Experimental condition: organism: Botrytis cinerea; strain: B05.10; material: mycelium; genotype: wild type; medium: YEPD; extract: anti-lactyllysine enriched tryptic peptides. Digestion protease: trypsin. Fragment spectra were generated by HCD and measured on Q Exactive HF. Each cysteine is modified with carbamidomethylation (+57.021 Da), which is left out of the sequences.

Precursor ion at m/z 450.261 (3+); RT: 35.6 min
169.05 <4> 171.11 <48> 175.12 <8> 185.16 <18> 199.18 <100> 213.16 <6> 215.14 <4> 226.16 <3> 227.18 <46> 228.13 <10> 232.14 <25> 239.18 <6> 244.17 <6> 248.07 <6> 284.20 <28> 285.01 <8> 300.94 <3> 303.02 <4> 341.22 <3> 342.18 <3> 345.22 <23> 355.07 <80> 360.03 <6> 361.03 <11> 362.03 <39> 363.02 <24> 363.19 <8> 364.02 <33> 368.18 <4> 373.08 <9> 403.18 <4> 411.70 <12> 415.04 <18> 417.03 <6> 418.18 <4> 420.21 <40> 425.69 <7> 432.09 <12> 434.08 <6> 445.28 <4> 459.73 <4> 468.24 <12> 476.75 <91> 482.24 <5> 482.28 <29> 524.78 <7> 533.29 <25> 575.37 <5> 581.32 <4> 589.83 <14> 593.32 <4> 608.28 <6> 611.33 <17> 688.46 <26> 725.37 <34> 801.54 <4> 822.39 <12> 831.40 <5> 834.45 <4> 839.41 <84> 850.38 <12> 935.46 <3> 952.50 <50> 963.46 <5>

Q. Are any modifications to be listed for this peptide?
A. No, none.

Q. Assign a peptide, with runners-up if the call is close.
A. {"GILIINNEHLGR": 0.99}

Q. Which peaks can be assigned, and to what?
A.
| m/z | ion |
|---|---|
| 171.11 | b2 |
| 175.12 | y1 |
| 199.18 | internal-IL-CO |
| 227.18 | internal-IL |
| 228.13 | internal-IN |
| 232.14 | y2 |
| 284.20 | b3 |
| 341.22 | internal-IIN |
| 342.18 | internal-INN |
| 345.22 | y3 |
| 363.19 | y6(2+) |
| 411.70 | y7-NH3(2+) |
| 420.21 | y7(2+) |
| 468.24 | y8-NH3(2+) |
| 476.75 | y8(2+) |
| 482.28 | y4 |
| 524.78 | y9-NH3(2+) |
| 533.29 | y9(2+) |
| 581.32 | y10-NH3(2+) |
| 589.83 | y10(2+) |
| 593.32 | y5-H2O |
| 611.33 | y5 |
| 725.37 | y6 |
| 822.39 | y7-NH3 |
| 839.41 | y7 |
| 935.46 | y8-NH3 |
| 952.50 | y8 |

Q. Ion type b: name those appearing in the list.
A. b2 and b3.

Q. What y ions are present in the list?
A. y1, y2, y3, y4, y5, y6, y7, y8, y9 and y10.

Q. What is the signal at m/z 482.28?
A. Peak m/z 482.28 -> y4: the last 4 residues (HLGR), charge 1+.

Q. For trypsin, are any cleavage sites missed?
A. Missed sites: 0.